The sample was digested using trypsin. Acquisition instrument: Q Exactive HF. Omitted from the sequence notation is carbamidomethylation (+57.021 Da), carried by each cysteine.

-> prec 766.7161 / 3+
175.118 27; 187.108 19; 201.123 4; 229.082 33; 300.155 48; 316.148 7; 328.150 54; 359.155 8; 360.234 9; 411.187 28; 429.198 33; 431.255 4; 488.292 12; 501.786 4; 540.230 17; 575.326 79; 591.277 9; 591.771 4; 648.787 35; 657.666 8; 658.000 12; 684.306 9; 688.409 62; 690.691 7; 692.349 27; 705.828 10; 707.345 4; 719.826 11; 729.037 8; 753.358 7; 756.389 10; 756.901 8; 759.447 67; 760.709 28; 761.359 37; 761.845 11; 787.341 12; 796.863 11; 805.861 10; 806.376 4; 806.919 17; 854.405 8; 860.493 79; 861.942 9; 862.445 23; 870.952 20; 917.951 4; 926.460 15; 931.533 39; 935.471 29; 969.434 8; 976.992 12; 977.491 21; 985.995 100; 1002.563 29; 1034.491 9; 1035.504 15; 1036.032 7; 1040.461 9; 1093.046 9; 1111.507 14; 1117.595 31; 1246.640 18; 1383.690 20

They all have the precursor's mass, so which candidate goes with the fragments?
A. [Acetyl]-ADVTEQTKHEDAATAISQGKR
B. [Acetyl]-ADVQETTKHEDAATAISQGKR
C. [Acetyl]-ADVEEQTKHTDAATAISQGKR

A fits best. b and y ions with a match: 29 for A, 26 for B and 20 for C.

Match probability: 0.99
Fragment assignments: y1 = 175.118, int(VT) = 201.123, b2 = 229.082, a3 = 300.155, int(DVT) = 316.148, b3 = 328.150, int(TEQ) = 359.155, y3 = 360.234, b4-H2O = 411.187, b4 = 429.198, y4 = 488.292, y10^2 = 501.786, b5-H2O = 540.230, y5 = 575.326, b10^2 = 591.277, b11^2 = 648.787, y18^3 = 657.666, y18^3 13C = 658.000, b12^2 = 684.306, y6 = 688.409, y19^3 = 690.691, y13^2 = 692.349, b13^2 = 719.826, y14^2 = 756.389, y7 = 759.447, precursor-H2O^3 = 760.709, b14-NH3^2 = 761.845, b7 = 787.341, b15-H2O^2 = 796.863, b15^2 = 805.861, y15^2 = 806.919, y8 = 860.493, y16-H2O^2 = 861.942, y16-NH3^2 = 862.445, y16^2 = 870.952, y17-H2O^2 = 926.460, y9 = 931.533, y17^2 = 935.471, y18-H2O^2 = 976.992, y18-NH3^2 = 977.491, y18^2 = 985.995, y10 = 1002.563, b9-H2O = 1034.491, y20^2 = 1093.046, y11 = 1117.595, y12 = 1246.640, y13 = 1383.690